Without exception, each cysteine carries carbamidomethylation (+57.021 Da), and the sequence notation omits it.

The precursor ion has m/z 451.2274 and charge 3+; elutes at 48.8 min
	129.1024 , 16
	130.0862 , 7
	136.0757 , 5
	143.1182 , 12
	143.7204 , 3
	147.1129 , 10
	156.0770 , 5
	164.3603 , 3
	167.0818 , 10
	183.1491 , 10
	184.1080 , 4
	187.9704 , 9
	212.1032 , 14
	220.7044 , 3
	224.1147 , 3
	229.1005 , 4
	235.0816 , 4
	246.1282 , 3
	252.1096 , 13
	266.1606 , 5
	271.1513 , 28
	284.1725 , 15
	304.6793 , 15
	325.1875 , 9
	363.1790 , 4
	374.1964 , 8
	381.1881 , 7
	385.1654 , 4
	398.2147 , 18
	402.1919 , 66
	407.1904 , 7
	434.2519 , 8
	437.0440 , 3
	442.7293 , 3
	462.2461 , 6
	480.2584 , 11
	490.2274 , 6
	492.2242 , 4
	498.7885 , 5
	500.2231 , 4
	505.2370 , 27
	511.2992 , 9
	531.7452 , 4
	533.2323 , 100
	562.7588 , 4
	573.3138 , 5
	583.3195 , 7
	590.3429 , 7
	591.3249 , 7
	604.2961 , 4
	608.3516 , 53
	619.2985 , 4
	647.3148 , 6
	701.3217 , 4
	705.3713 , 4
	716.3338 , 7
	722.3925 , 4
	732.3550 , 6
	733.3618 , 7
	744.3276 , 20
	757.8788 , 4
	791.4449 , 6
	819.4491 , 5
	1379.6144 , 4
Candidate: [Carbamyl]-ARMMPNPINHK, probability 90%
Mods: carbamylation on the N-terminus | Chemical formula: C56H94N20O15S2 | Backbone bonds with an ion: 9 of 10 | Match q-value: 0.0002 | From protein: Zinc finger protein Xfin-like (LOC113504581, A0A7E5WRG6) | Protein positions: 257-267 | Protein's organism: Trichoplusia ni | Measured neutral mass: 1350.660 Da
Labelled peaks: 129.1024 y1-H2O, 130.0862 y1-NH3, 147.1129 y1, 184.1080 internal-PN-CO, 212.1032 internal-PN, 224.1147 internal-NH-CO, 229.1005 internal-MP, 252.1096 internal-NH, 266.1606 y2-H2O, 271.1513 b2, 284.1725 y2, 304.6793 y5²⁺, 325.1875 internal-NPI, 374.1964 a3, 381.1881 y3-NH3, 385.1654 b3-NH3, 398.2147 y3, 402.1919 b3, 462.2461 internal-PINH, 505.2370 a4, 511.2992 y4, 533.2323 b4, 591.3249 y5-NH3, 608.3516 y5, 705.3713 y6-NH3, 716.3338 a6, 722.3925 y6, 744.3276 b6, 819.4491 y7

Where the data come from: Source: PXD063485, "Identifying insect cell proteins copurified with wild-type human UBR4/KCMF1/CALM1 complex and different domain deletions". The sample material stems from Trichoplusia ni. Conditions of this sample: strain: High Five cells; material: purified recombinant human UBR4/KCMF1/CALM1 complex with copurified insect proteins; extract: HisTrap affinity and size-exclusion purification. The digest was prepared with trypsin. Fragmentation was carried out by HCD, with Orbitrap Exploris 480 as the instrument.